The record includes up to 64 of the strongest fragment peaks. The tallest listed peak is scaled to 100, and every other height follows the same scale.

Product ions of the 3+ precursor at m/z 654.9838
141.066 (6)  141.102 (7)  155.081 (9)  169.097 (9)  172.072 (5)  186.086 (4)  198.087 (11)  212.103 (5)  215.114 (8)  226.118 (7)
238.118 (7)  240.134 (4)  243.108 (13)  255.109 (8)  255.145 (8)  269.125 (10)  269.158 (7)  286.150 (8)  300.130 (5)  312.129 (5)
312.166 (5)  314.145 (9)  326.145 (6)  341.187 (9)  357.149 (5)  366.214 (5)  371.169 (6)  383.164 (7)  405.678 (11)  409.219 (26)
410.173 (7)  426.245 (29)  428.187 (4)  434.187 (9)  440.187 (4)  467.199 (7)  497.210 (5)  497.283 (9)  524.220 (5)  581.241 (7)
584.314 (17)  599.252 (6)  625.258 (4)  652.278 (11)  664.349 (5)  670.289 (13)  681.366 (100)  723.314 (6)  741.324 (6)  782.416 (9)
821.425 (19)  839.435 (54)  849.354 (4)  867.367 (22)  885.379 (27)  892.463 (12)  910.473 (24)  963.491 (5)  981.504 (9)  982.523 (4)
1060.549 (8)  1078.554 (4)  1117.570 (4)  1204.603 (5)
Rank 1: AGGGAGGGGGAASGPAAGTPSAPGPR
Confidence: firm, 99%
Close rivals: nothing close
PTMs: none; Molecular formula: C79H127N29O30; Theoretical neutral mass: 1961.9304 Da; Error: -0.4 ppm; Intensity explained: 81%; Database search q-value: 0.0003; From protein: Y box protein 2 (Ybx2, B2RUF0); Protein's organism: Mus musculus; Order not shown by the fragments: A1-G3, S13-G14, P23-R26
Annotation:
141.066 (6)[?]  141.102 (7)[int PA-CO]  155.081 (9)[int GP]  169.097 (9)[int PA]  172.072 (5)[int GGG]  186.086 (4)[b(3)]  198.087 (11)[?]  212.103 (5)[?]  215.114 (8)[a(4)]  226.118 (7)[int GPA]
238.118 (7)[?]  240.134 (4)[int PAA]  243.108 (13)[b(4)]  255.109 (8)[?]  255.145 (8)[y(2)-NH3]  269.125 (10)[?]  269.158 (7)[?]  286.150 (8)[a(5)]  300.130 (5)[?]  312.129 (5)[?]
312.166 (5)[y(3)-NH3]  314.145 (9)[b(5)]  326.145 (6)[?]  341.187 (9)[y(7)^2]  357.149 (5)[?]  366.214 (5)[?]  371.169 (6)[b(6)]  383.164 (7)[?]  405.678 (11)[?]  409.219 (26)[y(4)-NH3]
410.173 (7)[b(7)-H2O]  426.245 (29)[y(4)]  428.187 (4)[b(7)]  434.187 (9)[?]  440.187 (4)[?]  467.199 (7)[b(8)-H2O]  497.210 (5)[?]  497.283 (9)[y(5)]  524.220 (5)[b(9)-H2O]  581.241 (7)[b(10)-H2O]
584.314 (17)[y(6)]  599.252 (6)[b(10)]  625.258 (4)[?]  652.278 (11)[b(11)-H2O]  664.349 (5)[?]  670.289 (13)[b(11)]  681.366 (100)[y(7)]  723.314 (6)[b(12)-H2O]  741.324 (6)[b(12)]  782.416 (9)[y(8)]
821.425 (19)[y(9)-H2O]  839.435 (54)[y(9)]  849.354 (4)[?]  867.367 (22)[b(14)-H2O]  885.379 (27)[b(14)]  892.463 (12)[y(10)-H2O]  910.473 (24)[y(10)]  963.491 (5)[y(11)-H2O]  981.504 (9)[y(11)]  982.523 (4)[?]
1060.549 (8)[y(12)-H2O]  1078.554 (4)[y(12)]  1117.570 (4)[y(13)-H2O]  1204.603 (5)[y(14)-H2O]

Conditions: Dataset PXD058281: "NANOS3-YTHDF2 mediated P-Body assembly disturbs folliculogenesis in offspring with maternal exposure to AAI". Sample organism: Mus musculus. Recorded for this sample: extract: DDX6 immunoprecipitation. Protein cleavage by trypsin. MS/MS on Q Exactive HF, fragmentation by HCD.